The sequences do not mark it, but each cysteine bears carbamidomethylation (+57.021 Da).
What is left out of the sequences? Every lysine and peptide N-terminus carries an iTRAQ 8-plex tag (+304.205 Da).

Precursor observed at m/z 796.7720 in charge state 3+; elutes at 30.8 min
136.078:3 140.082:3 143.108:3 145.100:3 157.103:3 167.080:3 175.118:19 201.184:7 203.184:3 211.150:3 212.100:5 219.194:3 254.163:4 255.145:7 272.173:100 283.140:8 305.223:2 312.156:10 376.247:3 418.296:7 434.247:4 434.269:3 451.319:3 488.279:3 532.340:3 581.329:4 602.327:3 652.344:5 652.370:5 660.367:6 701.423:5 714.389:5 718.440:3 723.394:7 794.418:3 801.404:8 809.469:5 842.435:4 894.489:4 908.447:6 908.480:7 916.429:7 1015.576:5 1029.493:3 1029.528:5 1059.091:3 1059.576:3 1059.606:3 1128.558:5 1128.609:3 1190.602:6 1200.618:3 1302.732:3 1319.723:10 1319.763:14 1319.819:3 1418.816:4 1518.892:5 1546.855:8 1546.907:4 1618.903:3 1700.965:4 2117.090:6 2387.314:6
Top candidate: ISGRPLYLDVQATSPVDPR
Confidence: 90%
PTMs: only the fixed ones
Error: -7.3 ppm
Explained intensity: 52%
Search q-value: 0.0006
Protein's organism: Arachis hypogaea
Order taken from the database: S2-R4, P5-D9, T13-D17
Annotated peaks: 136.08 -> imm(Y), 175.12 -> y1, 254.16 -> y2-H2O, 255.15 -> y2-NH3, 272.17 -> y2, 312.16 -> int(PVD), 418.30 -> b1, 652.34 -> y6-H2O, 701.42 -> b4-NH3, 718.44 -> b4, 809.47 -> b12 2+, 842.44 -> y8, 894.49 -> b14-H2O 2+, 1059.09 -> b17 2+, 1302.73 -> b9-NH3, 1319.76 -> b9, 1418.82 -> b10, 1518.89 -> a11, 1546.91 -> b11, 1700.97 -> b13-H2O

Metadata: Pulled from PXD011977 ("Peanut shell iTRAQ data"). Organism of origin: Arachis hypogaea. Sample conditions: run type: fraction series; material: shell; extract: high-pH reversed-phase peptide fraction; itraq channels: mixed treatment conditions. The digest was prepared with trypsin. Which instrument? TripleTOF 5600.